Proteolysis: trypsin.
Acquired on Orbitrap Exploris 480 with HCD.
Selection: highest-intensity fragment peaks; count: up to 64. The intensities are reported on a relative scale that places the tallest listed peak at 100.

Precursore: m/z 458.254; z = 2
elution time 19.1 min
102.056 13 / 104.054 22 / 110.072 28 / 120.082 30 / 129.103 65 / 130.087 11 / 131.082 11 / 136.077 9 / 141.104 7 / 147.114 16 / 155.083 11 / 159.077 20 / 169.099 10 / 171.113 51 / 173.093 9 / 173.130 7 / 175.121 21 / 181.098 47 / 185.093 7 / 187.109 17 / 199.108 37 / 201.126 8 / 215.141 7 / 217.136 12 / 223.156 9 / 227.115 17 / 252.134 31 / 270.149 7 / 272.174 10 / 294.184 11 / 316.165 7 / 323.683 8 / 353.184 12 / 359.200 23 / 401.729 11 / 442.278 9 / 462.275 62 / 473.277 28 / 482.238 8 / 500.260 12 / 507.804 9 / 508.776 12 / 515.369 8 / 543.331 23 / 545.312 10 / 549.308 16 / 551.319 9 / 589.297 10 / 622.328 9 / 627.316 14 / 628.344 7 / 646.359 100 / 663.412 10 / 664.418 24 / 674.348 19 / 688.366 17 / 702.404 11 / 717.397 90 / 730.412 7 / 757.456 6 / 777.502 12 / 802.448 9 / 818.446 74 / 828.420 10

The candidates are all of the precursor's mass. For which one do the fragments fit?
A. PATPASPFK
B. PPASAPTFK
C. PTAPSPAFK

(C)

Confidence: 99%
Peak annotations:
120.082	imm(F)
129.103	y1-H2O
130.087	y1-NH3
141.104	int AP-CO
147.114	y1
155.083	int TA-H2O
169.099	int AP
171.113	a2
173.093	int TA
181.098	b2-H2O
185.093	int PS
199.108	b2
252.134	b3-H2O
270.149	b3
294.184	y2
316.165	int PAF
323.683	y6 2+
353.184	int APSP
359.200	y7 2+
462.275	y4
549.308	y5
622.328	b7
628.344	y6-H2O
646.359	y6
717.397	y7
818.446	y8